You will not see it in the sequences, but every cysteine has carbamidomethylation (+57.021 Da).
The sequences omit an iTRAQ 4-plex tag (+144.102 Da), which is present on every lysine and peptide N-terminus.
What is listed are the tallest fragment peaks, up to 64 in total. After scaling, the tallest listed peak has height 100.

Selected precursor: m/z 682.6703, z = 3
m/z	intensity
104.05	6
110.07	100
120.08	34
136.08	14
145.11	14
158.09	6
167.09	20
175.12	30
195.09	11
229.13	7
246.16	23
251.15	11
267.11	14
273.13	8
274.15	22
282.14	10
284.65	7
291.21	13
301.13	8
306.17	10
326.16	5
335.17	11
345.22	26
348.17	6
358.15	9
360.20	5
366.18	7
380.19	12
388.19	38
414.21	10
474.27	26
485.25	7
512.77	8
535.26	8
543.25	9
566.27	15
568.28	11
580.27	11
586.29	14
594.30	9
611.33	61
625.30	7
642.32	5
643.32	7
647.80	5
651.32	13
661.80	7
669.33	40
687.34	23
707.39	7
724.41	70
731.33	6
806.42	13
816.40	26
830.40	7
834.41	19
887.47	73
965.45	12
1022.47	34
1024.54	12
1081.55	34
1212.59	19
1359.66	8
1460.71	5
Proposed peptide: ENPTTFMGHYLHEVAR [very high, 99%]
Mods: only the fixed ones | Elemental formula: C88[13C]3H136N25[15N]O26S | Theoretical neutral mass: 2044.9911 Da | Precursor error: -1.0 ppm | Explained intensity: 89% | Cleavages seen: 15 of 15 | Source protein: Albumin (Alb, P07724) | Organism: Mus musculus | Measured neutral mass: 2044.989 Da
Interpreted peaks:
175.12,y1
246.16,y2
345.22,y3
474.27,y4
611.33,y5
306.17,y5 2+
724.41,y6
887.47,y7
1024.54,y8
512.77,y8 2+
1081.55,y9
1212.59,y10
1359.66,y11
1460.71,y12
274.15,b1
388.19,b2
485.25,b3
586.29,b4
687.34,b5
834.41,b6
965.45,b7
1022.47,b8
580.27,b9 2+
661.80,b10 2+
158.09,y1-NH3
229.13,y2-NH3
594.30,y5-NH3
707.39,y6-NH3
568.28,b4-H2O
669.33,b5-H2O
816.40,b6-H2O
360.20,a2
806.42,a6
167.09,int GH-CO
195.09,int GH
251.15,int LH
267.11,int HE
273.13,int HY-CO
301.13,int HY
348.17,int HEV-H2O
358.15,int GHY
366.18,int HEV
380.19,int LHE
414.21,int HYL
543.25,int YLHE
104.05,immonium M
110.07,immonium H
120.08,immonium F
136.08,immonium Y
145.11,intact tag

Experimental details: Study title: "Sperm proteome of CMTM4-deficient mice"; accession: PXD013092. Taxon: Mus musculus. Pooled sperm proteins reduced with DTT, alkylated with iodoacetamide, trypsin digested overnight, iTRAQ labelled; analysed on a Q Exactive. Sample conditions: material: sperm; itraq mix: Cmtm4 knockout and wild type. The proteins were cleaved with trypsin. MS used: Q Exactive.